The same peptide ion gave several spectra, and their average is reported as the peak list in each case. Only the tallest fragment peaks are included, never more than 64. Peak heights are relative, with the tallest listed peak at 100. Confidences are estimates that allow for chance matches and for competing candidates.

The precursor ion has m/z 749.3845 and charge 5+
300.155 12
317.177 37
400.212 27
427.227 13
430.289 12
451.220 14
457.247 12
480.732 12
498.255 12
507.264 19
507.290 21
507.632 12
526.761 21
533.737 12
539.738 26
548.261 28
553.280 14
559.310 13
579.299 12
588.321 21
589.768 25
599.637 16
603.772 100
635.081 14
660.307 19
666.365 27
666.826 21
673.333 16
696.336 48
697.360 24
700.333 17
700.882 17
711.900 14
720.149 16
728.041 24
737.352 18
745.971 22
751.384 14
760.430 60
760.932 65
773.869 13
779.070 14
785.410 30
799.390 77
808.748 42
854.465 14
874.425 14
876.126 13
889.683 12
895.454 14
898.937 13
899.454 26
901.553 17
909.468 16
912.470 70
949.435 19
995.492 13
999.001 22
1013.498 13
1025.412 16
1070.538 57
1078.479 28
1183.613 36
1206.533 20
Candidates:
1. LGIDHHFEEQIATALASIHSAGLFNSSSLHEAALR (fairly high)
Chemical formula: C165H256N48O52; Calculated mass: 3741.8863 Da; Share of listed intensity explained: 33%; Bond coverage: 10 of 34; Species: Zea mays; Order not shown by the fragments: L1-H6, F7-E8, A12-A16, S17-I18, H19-A21, G22-N25, S26-H30, E31-R35
Fragment matches:
- 451.220: int. LHEA
- 526.761: y(10)-H2O++
- 539.738: b(9)++
- 559.310: y(5)
- 599.637: y(17)+++
- 603.772: b(10)++
- 660.307: b(11)++
- 673.333: b(6)
- 737.352: b(13)-H2O++
- 745.971: precursor-NH3^5
- 751.384: y(14)++
- 808.748: y(24)+++
- 898.937: y(17)++
- 899.454: y(17)++ isotope
- 949.435: b(8)
- 999.001: y(19)++
- 1070.538: y(10)
- 1078.479: b(9)
- 1206.533: b(10)

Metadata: Sample species: Zea mays. Acquired with CID fragmentation.